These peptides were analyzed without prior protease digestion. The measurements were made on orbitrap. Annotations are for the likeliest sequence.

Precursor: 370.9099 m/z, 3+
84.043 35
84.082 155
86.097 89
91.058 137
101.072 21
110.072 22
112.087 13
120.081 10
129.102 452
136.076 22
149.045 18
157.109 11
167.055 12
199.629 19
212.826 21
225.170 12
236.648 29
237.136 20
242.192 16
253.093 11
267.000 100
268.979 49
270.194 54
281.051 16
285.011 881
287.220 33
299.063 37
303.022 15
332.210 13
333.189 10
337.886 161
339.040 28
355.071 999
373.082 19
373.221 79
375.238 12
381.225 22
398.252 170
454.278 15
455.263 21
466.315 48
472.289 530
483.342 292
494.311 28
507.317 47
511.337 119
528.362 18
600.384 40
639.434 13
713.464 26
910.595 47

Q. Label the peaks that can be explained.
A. 375.238 [y3 +RTV]; 472.289 [y4 +P]; 236.648 [y4^2]; 600.384 [y5 +K]; 713.464 [y6 +L]; 270.194 [b2 +RL]; 398.252 [b3 +Q]; 199.629 [b3^2]; 511.337 [b4 +L]; 639.434 [b5 +K]; 454.278 [y4-H2O]; 455.263 [y4-NH3]; 381.225 [b3-NH3]; 494.311 [b4-NH3]; 483.342 [a4]; 84.043 [imm. Q-NH3]; 84.082 [imm. K-NH3]; 86.097 [imm. L/I]; 101.072 [imm. Q]; 112.087 [imm. R-NH3]

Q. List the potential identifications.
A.
1) RLQLKPRTV: 99%